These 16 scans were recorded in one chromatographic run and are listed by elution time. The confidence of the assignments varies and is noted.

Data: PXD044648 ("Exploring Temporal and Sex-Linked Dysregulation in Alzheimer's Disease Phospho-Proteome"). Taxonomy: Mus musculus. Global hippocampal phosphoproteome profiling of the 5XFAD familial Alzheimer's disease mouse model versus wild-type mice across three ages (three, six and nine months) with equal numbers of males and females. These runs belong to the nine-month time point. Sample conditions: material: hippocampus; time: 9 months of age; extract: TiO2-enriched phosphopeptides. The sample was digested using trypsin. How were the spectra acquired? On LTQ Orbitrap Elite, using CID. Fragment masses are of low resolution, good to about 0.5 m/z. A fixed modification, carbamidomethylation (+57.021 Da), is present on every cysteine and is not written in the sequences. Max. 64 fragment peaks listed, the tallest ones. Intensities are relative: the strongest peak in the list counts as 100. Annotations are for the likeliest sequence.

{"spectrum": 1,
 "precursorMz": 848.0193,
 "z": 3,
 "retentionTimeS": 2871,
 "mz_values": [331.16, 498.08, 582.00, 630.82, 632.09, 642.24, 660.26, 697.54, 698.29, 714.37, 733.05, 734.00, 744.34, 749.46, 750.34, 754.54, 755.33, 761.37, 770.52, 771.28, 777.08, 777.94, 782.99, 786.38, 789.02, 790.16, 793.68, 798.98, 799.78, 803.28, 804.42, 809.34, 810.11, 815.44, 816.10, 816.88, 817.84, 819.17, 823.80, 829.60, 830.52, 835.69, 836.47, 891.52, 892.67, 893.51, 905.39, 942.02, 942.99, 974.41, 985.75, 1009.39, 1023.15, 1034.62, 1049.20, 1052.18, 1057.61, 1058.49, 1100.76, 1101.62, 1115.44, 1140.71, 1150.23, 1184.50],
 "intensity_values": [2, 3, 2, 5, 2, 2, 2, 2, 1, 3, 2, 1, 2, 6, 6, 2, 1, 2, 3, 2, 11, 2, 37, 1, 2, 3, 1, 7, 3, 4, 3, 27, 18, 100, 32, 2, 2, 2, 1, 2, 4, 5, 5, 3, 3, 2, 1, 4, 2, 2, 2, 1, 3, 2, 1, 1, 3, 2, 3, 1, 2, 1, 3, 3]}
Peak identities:
331.16  y3
498.08  y4
630.82  y11 2+
714.37  y12 2+
891.52  y16 2+
942.02  y17 2+
761.37  b7
1115.44  b11
782.99  b15 2+
1023.15  b19 2+
798.98  y15-H3PO4 2+
777.08  y22-H3PO4 3+
744.34  b7-NH3
1184.50  b12-H3PO4
817.84  b16-H3PO4 2+
1057.61  b20-H3PO4 2+
815.44  precursor-H3PO4 3+
Plausible peptides:
1) DKTESVTSGPLS(ph)PEGS(ph)PSKS(ph)PSK (70%)
2) DKTESVTSGPLS(ph)PEGSPS(ph)KS(ph)PSK (10%)
3) DKTESVTSGPLS(ph)PEGS(ph)PS(ph)KSPSK (5%)
4) DKTESVTSGPLS(ph)PEGS(ph)PSKSPS(ph)K (5%)
The fragments leave the site open.

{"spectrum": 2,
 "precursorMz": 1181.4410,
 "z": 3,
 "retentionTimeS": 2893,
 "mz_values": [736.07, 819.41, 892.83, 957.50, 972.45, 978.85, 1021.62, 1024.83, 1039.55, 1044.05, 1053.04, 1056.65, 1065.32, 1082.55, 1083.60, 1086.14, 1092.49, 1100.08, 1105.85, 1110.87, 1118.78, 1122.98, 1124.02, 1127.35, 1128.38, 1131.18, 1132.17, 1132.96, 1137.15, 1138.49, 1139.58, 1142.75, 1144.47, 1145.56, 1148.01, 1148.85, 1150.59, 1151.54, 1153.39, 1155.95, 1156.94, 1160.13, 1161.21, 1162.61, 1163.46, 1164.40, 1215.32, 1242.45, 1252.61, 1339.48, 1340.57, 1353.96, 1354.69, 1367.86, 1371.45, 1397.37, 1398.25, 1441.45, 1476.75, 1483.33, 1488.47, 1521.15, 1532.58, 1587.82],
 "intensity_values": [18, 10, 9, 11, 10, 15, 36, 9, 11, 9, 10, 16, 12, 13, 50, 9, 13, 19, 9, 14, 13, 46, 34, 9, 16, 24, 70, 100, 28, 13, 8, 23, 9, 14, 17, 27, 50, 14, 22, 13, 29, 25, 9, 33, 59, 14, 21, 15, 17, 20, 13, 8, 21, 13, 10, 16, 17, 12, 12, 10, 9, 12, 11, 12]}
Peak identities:
819.41  y8
1252.61  y12
1339.48  y13
736.07  y14 2+
892.83  y17 2+
957.50  y18 2+
1086.14  y20 2+
1150.59  y21 2+
1215.32  y22 2+
1441.45  y26 2+
1476.75  y27 2+
1242.45  b13
1371.45  b14
1145.56  b22 2+
1144.47  b13-H3PO4
1053.04  b21-H3PO4 2+
1132.17  b23-H3PO4 2+
1021.62  y10 or y19 2+
1148.85  precursor-H3PO4 3+
1340.57  y13 isotope
Plausible peptides:
1) EGGGDSSASS(ph)PTEEEQEQGEMSACSDEGTAQEGK via the M+1 peak (55%)
2) EGGGDSSAS(ph)SPTEEEQEQGEMSACSDEGTAQEGK via the M+1 peak (10%)
3) EGGGDSS(ph)ASSPTEEEQEQGEMSACSDEGTAQEGK via the M+1 peak (5%)
4) EGGGDSSASSPT(ph)EEEQEQGEMSACSDEGTAQEGK via the M+1 peak (5%)
The fragments leave the site open.

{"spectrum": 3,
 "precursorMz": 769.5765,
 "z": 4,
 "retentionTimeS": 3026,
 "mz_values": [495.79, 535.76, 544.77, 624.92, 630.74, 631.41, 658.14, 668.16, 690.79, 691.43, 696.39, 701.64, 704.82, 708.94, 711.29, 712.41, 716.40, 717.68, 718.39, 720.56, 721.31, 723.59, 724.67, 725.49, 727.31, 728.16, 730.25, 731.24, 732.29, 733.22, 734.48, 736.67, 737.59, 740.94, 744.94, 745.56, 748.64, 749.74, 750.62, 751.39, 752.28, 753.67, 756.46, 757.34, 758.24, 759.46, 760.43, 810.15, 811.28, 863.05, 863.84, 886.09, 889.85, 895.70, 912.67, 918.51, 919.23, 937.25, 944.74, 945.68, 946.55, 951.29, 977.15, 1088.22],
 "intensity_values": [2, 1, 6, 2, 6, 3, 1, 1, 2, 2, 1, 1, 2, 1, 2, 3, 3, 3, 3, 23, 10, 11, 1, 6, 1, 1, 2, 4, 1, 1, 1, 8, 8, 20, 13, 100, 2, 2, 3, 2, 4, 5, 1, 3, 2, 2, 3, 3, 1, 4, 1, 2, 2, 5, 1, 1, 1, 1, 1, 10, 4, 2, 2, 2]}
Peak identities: -
Plausible peptides: no confident match

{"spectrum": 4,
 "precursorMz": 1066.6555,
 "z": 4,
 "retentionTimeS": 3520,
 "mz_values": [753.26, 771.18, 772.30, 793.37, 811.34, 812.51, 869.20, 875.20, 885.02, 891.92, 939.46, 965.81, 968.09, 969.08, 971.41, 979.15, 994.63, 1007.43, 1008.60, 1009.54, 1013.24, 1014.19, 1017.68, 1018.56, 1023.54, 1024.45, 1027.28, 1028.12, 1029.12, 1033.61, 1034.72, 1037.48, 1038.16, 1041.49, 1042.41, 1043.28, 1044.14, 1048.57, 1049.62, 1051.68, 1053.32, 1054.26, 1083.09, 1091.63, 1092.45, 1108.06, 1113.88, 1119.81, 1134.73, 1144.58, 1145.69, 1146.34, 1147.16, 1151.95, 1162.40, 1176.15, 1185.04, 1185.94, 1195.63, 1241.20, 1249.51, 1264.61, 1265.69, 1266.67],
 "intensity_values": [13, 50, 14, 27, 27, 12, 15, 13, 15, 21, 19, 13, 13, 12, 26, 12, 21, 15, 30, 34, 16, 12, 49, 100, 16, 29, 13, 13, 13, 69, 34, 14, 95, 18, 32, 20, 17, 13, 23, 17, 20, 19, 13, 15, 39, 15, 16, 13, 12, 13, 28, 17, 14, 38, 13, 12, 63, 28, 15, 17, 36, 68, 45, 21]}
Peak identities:
1185.04  y22 2+
1249.51  y23 2+
1151.95  y31 3+
811.34  b7
939.46  b8
1195.63  b10
793.37  b7-H2O
1264.61  b11-H2O
1049.62  b20-H3PO4 2+ or b9-H2O
1042.41  precursor-H3PO4 4+
812.51  b7 isotope
1265.69  b11-H2O isotope
Plausible peptides:
1) FTGYQTIQQQSSS(ph)ETEGEGGNTADAS(ph)S(ph)EEEGDRVEDGK (15%)
2) FTGYQTIQQQSS(ph)SETEGEGGNTADAS(ph)S(ph)EEEGDRVEDGK (15%)
3) FTGYQTIQQQS(ph)SSETEGEGGNTADAS(ph)S(ph)EEEGDRVEDGK (10%)
The fragments leave the site open.

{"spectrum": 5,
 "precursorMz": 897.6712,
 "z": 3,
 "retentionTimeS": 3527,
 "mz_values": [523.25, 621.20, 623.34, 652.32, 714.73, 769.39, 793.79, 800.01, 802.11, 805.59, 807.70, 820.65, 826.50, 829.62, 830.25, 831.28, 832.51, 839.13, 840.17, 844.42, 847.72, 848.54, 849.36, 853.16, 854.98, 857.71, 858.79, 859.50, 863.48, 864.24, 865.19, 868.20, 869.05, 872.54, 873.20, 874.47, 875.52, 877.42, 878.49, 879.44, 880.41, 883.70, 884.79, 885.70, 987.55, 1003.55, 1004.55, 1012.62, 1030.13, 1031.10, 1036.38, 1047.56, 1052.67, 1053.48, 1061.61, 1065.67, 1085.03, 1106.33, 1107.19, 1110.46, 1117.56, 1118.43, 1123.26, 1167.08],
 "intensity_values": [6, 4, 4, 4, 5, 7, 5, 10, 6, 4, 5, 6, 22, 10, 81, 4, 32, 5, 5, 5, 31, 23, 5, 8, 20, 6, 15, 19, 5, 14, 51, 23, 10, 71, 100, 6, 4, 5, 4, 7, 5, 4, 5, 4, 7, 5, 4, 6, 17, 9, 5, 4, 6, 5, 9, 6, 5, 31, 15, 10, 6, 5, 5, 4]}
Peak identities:
523.25  y5
879.44  y8
1110.46  y18 2+
1167.08  y19 2+
859.50  y22 3+
1061.61  y18-H3PO4 2+
857.71  b15-H3PO4 2+
865.19  precursor-H3PO4 3+
Plausible peptides:
1) DGDALDLEES(ph)S(ph)SS(ph)EHAERPPGPR (10%)
2) DGDALDLEES(ph)SS(ph)S(ph)EHAERPPGPR (10%)
3) DGDALDLEES(ph)S(ph)S(ph)SEHAERPPGPR (10%)
4) DGDALDLEESS(ph)S(ph)S(ph)EHAERPPGPR (5%)
The fragments leave the site open.

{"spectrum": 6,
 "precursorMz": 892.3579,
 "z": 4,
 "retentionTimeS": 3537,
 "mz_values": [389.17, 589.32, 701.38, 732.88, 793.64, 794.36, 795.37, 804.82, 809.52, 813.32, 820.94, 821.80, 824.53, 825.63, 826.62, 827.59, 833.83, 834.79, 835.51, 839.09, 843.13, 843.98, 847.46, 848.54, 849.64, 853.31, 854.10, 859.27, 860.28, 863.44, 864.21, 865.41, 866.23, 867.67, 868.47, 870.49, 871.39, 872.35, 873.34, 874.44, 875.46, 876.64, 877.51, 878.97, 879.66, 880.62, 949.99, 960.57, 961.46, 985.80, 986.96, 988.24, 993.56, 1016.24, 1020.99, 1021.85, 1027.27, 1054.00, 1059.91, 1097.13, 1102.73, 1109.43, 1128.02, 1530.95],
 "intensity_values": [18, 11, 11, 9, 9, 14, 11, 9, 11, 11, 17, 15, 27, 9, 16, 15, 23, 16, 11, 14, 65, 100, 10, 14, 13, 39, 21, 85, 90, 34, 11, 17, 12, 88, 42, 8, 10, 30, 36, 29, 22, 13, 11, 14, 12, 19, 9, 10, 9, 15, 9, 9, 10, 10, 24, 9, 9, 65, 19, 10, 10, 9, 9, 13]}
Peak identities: -
Plausible peptides: unknown

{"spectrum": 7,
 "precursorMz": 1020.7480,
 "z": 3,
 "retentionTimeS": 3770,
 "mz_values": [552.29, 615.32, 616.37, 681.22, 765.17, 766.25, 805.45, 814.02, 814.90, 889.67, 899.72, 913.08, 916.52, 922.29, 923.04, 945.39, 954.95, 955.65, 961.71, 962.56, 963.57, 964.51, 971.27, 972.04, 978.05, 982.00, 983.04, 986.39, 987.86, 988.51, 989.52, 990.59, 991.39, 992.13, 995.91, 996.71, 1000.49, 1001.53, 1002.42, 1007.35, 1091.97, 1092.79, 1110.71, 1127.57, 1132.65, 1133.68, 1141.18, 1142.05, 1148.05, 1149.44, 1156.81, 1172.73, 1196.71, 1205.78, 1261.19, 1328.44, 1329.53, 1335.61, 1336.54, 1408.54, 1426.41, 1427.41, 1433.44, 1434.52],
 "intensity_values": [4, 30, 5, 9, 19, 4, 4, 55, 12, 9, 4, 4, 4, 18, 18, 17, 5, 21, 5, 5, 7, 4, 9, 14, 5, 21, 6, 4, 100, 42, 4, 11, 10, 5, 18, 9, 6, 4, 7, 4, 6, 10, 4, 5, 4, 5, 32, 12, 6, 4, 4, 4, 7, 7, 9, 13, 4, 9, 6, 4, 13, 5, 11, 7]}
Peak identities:
814.02  y14 2+
963.57  y17 2+
1092.79  y19 2+
1141.18  y20 2+
1205.78  y21 2+
922.29  y24 3+
1433.44  b13
1091.97  y20-H3PO4 2+
1156.81  y21-H3PO4 2+
681.22  b7-H3PO4
1335.61  b13-H3PO4
765.17  y13 2+ or y14-H3PO4 2+
987.86  precursor-H3PO4 3+
1336.54  b13-H3PO4 isotope
1434.52  b13 isotope
Plausible peptides:
1) AGS(ph)PEQEPEEEAVPELDHES(ph)IGGHEAR via the M+1 peak (90%)
Intensity explained: 41% | Bonds covered: 6 of 26 | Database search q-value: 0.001

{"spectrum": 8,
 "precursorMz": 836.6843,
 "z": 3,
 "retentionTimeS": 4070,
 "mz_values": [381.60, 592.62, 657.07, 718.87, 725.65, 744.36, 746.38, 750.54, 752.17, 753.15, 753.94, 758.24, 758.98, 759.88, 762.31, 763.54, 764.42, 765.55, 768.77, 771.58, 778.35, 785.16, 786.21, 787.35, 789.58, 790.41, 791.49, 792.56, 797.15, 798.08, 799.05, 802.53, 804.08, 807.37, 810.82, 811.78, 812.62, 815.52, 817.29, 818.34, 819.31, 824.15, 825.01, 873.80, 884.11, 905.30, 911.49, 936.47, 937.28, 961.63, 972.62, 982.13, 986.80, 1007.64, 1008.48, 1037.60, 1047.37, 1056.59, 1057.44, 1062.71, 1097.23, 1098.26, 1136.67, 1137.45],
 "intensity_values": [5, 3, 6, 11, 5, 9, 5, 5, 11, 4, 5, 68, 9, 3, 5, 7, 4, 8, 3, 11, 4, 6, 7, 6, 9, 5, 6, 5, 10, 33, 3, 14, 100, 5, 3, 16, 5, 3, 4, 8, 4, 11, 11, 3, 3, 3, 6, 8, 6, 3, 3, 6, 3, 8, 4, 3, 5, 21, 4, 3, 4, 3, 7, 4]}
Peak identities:
744.36  y6
911.49  y7
718.87  y12 2+
802.53  y13 2+
1056.59  y18 2+
905.30  b8
807.37  b8-H3PO4
750.54  b14-H3PO4 2+
804.08  precursor-H3PO4 3+
Plausible peptides:
1) SKT(ph)PPSNLS(ph)PIEDAS(ph)PTEELR (40%)
2) S(ph)KTPPSNLS(ph)PIEDAS(ph)PTEELR (35%)
3) SKTPPS(ph)NLS(ph)PIEDAS(ph)PTEELR (15%)
The fragments leave the site open.

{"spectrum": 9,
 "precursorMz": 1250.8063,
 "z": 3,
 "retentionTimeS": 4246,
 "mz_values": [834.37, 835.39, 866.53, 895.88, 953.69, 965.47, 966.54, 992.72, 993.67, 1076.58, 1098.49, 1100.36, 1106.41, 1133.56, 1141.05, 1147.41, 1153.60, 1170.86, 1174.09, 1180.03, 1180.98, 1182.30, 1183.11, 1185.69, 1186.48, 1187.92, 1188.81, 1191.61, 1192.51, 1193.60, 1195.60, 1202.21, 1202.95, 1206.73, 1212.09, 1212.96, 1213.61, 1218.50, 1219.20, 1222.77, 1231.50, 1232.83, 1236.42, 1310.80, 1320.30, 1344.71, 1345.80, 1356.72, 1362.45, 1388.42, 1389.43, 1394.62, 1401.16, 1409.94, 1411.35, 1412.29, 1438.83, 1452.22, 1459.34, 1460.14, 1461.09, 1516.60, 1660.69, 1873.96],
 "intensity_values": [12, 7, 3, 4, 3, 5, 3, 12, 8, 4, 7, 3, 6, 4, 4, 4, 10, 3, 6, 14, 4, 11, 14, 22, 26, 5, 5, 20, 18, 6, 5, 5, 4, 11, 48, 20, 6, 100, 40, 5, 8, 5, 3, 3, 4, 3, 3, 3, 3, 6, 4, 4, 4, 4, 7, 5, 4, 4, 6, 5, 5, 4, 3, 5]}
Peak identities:
834.37  y7
965.47  y8
1191.61  y10
992.72  y16 2+
1098.49  y18 2+
1182.30  y19 2+
1461.09  y25 2+
1388.42  b14
1106.41  b21 2+
1141.05  b22-H3PO4 2+
1231.50  b23-H3PO4 2+
1344.71  b25-H3PO4 2+
1409.94  b26-H3PO4 2+
1660.69  b30-H3PO4 2+
1218.50  precursor-H3PO4 3+
966.54  y8 isotope
1192.51  y10 isotope
1389.43  b14 isotope
Plausible peptides:
1) GPSSQEDESGGLEDS(ph)PDRGACS(ph)T(ph)PEMPQFESVK (70%)
2) GPSSQEDES(ph)GGLEDSPDRGACS(ph)T(ph)PEMPQFESVK (5%)
The fragments leave the site open.

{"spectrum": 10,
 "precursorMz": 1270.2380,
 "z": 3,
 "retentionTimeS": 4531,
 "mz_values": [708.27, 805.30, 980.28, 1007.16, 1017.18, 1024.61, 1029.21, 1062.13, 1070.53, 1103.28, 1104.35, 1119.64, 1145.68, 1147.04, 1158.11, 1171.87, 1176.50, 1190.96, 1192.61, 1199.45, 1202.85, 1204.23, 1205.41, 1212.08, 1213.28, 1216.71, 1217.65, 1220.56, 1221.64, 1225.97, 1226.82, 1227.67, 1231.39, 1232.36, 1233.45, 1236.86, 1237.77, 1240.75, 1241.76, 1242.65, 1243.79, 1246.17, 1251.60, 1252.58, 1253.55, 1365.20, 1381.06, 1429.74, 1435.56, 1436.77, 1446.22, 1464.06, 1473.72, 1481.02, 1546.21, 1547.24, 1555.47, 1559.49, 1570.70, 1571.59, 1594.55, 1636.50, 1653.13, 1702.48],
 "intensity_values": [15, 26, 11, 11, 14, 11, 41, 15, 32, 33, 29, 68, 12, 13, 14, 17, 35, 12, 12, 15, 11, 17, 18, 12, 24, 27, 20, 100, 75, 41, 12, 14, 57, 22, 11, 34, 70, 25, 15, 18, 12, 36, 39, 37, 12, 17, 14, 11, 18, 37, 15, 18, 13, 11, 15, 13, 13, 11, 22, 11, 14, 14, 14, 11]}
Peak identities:
1220.56  y11
1029.21  y19 2+
1119.64  y20 2+
1176.50  y21 2+
1436.77  y26 2+
1570.70  b15
1017.18  b19 2+
1246.17  b23 2+
1070.53  y20-H3PO4 2+
1192.61  y22-H3PO4 2+
980.28  y19-H3PO4 2+ or y18 2+
1221.64  y11 isotope
1571.59  b15 isotope
Plausible peptides:
1) TLGSQSFNTSDSTMLT(ph)PPSS(ph)PPPPPPPNEEPATLR via the M+1 peak (70%)
2) TLGSQSFNTSDSTMLT(ph)PPS(ph)SPPPPPPPNEEPATLR via the M+1 peak (15%)
The fragments leave the site open.

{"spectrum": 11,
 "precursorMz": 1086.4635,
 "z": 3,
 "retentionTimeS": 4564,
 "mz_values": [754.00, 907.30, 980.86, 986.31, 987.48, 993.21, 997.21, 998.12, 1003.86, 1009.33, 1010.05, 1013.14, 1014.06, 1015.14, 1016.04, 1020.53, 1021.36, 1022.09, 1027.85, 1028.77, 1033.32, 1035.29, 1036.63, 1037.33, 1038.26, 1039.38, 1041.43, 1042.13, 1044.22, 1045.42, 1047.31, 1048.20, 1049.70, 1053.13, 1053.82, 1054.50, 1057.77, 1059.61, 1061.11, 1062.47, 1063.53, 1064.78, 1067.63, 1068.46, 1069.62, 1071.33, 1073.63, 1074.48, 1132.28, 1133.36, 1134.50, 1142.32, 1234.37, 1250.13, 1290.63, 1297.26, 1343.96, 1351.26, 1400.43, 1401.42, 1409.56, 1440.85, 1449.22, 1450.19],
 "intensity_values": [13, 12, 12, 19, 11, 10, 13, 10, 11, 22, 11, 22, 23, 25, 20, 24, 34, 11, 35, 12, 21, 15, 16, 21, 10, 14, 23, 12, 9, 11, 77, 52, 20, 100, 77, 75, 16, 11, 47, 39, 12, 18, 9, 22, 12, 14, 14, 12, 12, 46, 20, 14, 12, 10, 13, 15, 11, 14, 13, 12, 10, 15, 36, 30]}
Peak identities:
907.30  y8
1133.36  y10
1234.37  y11
1449.22  y26 2+
1062.47  b19 2+
1297.26  b23 2+
1053.13  precursor-H3PO4 3+
1134.50  y10 isotope
Plausible peptides:
1) DPFPDVVRLEEQDS(ph)GGSNTPEQDDTSEGR via the M+1 peak (30%)
2) DPFPDVVRLEEQDSGGS(ph)NTPEQDDTSEGR via the M+1 peak (25%)
3) DPFPDVVRLEEQDSGGSNT(ph)PEQDDTSEGR via the M+1 peak (15%)
The fragments leave the site open.

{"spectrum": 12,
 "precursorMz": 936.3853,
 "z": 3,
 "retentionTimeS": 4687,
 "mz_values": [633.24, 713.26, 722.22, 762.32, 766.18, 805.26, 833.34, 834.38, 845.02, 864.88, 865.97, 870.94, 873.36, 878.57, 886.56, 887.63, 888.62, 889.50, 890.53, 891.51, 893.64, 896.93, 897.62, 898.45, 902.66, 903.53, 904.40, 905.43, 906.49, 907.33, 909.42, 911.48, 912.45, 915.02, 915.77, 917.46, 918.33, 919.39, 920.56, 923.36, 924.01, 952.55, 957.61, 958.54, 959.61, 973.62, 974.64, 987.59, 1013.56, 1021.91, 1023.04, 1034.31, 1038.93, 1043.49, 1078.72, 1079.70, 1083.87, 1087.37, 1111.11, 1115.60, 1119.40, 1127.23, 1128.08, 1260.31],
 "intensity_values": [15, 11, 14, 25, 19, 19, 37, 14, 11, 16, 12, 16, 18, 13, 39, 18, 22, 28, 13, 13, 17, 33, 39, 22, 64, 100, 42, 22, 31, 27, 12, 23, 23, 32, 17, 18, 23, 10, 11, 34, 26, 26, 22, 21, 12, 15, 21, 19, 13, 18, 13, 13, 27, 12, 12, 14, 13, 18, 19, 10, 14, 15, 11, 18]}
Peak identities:
633.24  y5
762.32  y6
833.34  y7
952.55  y17 2+
1127.23  y20 2+
722.22  b6
987.59  b17 2+
805.26  b7-H3PO4
903.53  precursor-H3PO4 3+
834.38  y7 isotope
Plausible peptides:
1) TDRT(ph)PAT(ph)PDDDLDESLAAEESELR via the M+1 peak (60%)
2) T(ph)DRTPAT(ph)PDDDLDESLAAEESELR via the M+1 peak (10%)
3) TDRT(ph)PATPDDDLDES(ph)LAAEESELR via the M+1 peak (5%)
4) TDRTPAT(ph)PDDDLDES(ph)LAAEESELR via the M+1 peak (5%)
The fragments leave the site open.

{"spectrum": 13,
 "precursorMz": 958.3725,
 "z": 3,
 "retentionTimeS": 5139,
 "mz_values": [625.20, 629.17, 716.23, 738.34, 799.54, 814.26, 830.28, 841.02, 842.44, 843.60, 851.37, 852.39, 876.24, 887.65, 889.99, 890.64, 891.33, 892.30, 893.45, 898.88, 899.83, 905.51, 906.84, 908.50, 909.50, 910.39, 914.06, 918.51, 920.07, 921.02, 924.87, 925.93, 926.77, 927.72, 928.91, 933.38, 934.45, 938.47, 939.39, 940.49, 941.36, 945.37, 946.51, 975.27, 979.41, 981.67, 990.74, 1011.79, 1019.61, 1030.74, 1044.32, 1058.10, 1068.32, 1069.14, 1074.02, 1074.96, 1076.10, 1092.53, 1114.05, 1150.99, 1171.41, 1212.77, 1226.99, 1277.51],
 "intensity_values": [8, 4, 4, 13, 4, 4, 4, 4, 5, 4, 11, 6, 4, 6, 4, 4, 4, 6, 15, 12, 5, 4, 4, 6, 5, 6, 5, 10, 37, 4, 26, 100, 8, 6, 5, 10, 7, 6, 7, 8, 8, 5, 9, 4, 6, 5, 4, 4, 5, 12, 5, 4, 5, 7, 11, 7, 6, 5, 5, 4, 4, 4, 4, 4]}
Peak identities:
625.20  y5
738.34  y6
851.37  y7
979.41  y8
1092.53  y9
1277.51  y11
924.87  y15 2+
1030.74  y17 2+
814.26  b7
933.38  y16-H3PO4 2+
716.23  b7-H3PO4
842.44  b15-H3PO4 2+
898.88  b16-H3PO4 2+
925.93  precursor-H3PO4 3+
852.39  y7 isotope
Plausible peptides:
1) ADESEDS(ph)PDS(ph)CKN(deam)GQLQILSDFEK (50%)

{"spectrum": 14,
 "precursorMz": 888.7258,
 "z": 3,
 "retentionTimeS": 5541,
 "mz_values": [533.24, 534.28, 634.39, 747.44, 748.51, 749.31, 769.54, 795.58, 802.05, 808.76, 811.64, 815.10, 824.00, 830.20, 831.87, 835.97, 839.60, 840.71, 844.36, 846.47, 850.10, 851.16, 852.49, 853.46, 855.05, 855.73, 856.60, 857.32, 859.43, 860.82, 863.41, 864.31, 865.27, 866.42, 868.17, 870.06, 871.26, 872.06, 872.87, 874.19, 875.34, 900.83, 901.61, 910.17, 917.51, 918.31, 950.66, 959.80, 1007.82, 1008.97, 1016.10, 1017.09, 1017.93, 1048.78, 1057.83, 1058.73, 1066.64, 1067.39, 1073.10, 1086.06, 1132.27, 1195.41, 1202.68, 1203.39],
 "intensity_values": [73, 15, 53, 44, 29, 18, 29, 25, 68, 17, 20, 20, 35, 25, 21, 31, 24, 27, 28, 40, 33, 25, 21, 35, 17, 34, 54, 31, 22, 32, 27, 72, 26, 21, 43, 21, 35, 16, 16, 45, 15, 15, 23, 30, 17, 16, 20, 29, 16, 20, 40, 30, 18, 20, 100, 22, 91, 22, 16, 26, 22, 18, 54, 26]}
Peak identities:
533.24  y5
634.39  y6
747.44  y7
846.47  y8
917.51  y9
1073.10  y20 2+
808.76  b14 2+
874.19  b15 2+
910.17  b16 2+
959.80  b17 2+
1066.64  b19 2+
1195.41  b22 2+
860.82  b16-H3PO4 2+
534.28  y5 isotope
Plausible peptides:
1) KYVEDTDGSS(ph)PEDLMAVLTGAEEK (60%)
2) KYVEDTDGS(ph)SPEDLMAVLTGAEEK (20%)
3) KYVEDT(ph)DGSSPEDLMAVLTGAEEK (5%)
The fragments leave the site open.

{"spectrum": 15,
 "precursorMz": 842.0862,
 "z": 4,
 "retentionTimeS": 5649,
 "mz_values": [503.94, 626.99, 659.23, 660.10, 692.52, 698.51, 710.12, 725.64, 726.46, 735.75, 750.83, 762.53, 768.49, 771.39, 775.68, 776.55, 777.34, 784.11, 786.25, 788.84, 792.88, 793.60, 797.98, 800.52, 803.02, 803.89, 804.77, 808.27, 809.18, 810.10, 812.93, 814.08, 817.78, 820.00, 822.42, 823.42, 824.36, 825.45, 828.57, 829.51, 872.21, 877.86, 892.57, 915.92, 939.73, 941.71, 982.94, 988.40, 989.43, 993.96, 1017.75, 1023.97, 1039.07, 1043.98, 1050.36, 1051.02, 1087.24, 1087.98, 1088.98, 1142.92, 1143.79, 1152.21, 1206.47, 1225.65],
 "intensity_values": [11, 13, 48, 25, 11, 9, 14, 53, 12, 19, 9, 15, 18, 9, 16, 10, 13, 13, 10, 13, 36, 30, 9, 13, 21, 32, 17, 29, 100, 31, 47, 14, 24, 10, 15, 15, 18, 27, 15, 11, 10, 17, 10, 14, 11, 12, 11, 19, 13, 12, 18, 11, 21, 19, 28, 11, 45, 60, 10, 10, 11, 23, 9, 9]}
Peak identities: -
Plausible peptides: not identified

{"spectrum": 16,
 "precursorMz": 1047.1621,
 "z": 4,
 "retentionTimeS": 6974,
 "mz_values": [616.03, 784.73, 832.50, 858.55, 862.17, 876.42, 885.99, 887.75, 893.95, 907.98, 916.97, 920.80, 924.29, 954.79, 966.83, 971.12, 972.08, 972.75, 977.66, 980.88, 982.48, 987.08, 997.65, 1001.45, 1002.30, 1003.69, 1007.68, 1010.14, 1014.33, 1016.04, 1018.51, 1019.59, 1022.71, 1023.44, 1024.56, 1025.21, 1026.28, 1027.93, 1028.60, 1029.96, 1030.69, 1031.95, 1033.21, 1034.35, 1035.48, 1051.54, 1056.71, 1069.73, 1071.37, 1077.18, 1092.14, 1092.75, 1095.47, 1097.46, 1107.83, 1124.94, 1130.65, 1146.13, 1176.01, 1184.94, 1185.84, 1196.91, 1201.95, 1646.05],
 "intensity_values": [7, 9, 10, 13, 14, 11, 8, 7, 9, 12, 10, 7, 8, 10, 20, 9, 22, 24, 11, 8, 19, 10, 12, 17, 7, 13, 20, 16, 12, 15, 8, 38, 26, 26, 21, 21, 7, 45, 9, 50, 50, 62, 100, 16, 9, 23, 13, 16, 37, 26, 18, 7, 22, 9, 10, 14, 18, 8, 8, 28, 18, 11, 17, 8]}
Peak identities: -
Plausible peptides: no reliable match